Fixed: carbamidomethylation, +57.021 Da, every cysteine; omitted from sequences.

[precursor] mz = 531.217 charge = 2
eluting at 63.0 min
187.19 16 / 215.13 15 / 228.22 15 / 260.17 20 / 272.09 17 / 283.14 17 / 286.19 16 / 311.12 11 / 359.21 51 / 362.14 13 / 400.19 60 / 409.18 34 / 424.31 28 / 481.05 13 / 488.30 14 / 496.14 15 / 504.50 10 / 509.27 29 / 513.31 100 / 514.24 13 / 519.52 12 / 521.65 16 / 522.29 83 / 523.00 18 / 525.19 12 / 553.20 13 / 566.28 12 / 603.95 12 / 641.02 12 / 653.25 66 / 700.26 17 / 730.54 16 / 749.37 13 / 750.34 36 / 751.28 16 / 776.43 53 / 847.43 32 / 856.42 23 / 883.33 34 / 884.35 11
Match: FVDFGSTEC (prob. 99%)
Modified residues: only the fixed ones; Chemical formula: C46H64N10O17S; Calculated monoisotopic mass: 1060.4172 Da; Bonds covered: 5 of 8; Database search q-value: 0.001; Protein match: Fibulin-2 (FBLN2, P98095); Residues: 90-98; Neutral mass: 1060.419 Da; Cleavage: one end was not made by the enzyme
Peak labels: 522.29 [prec-H2O++] | 653.25 [b6+] | 883.33 [b8+] | 409.18 [y3+] | 509.27 [b4+] | 700.26 [y6+] | 496.14 [y4+] | 553.20 [y5+] | 362.14 [b3+] | 566.28 [b5+] | 884.35 [b8+ M+1]

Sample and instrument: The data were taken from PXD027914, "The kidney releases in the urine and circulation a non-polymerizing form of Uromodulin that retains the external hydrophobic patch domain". The sample material stems from Homo sapiens. The sample: method: Orbitrap Fusion Lumos, chymotrypsin digest, CID. Cleaved with chymotrypsin. Frag. method: CID. Low-resolution MS/MS; allow 0.5 m/z on fragment masses.